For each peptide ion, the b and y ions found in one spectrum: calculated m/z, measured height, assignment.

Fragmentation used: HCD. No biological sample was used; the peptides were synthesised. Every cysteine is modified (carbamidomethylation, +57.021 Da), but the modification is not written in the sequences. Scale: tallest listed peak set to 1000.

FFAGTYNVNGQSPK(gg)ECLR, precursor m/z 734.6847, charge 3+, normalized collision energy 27
1) 1302.622 650 [y10]
2) 1188.579 380 [y9]
3) 1131.557 130 [y8]
4) 1003.499 740 [y7]
5) 954.455 850 [y16(2+)]
6) 918.937 290 [y15(2+)]
7) 916.467 1000 [y6]
8) 890.426 170 [y14(2+)]
9) 839.902 230 [y13(2+)]
10) 758.370 140 [y12(2+)]
11) 701.349 170 [y11(2+)]
12) 577.276 300 [y4]
13) 502.253 230 [y7(2+)]
14) 458.737 430 [y6(2+)]
15) 448.234 310 [y3]
16) 366.181 230 [b3]
17) 295.144 860 [b2]
18) 175.119 350 [y1]

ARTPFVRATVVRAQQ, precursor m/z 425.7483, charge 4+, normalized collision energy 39
1) 872.495 49 [y8]
2) 713.425 98 [b13(2+)]
3) 672.383 232 [b6]
4) 601.342 159 [y5]
5) 599.856 342 [b11(2+)]
6) 573.314 610 [b5]
7) 564.336 207 [y10(2+)]
8) 550.322 427 [b10(2+)]
9) 518.639 244 [b14(3+)]
10) 514.802 244 [y9(2+)]
11) 502.273 219 [y4]
12) 500.788 695 [b9(2+)]
13) 475.953 98 [b13(3+)]
14) 452.274 744 [b12(3+)]
15) 450.264 171 [b8(2+)]
16) 414.746 549 [b7(2+)]
17) 346.172 37 [y3]
18) 329.193 1000 [b3]
19) 228.146 732 [b2]
20) 213.627 37 [b4(2+)]
21) 165.100 61 [b3(2+)]
22) 147.076 683 [y1]

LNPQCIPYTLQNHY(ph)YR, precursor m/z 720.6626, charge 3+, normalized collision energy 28
1) 1434.620 267 [y10]
2) 1174.504 33 [y8]
3) 966.927 467 [y14(2+)]
4) 960.372 17 [y6]
5) 854.371 333 [y12(2+)]
6) 832.314 133 [y5]
7) 774.356 183 [y11(2+)]
8) 717.814 1000 [y10(2+)]
9) 669.287 17 [y9(2+)]
10) 613.276 17 [b5]
11) 587.756 67 [y8(2+)]
12) 581.212 67 [y3]
13) 537.232 17 [y7(2+)]
14) 453.246 17 [b4]
15) 416.661 17 [y5(2+)]
16) 228.134 217 [b2]
17) 175.119 33 [y1]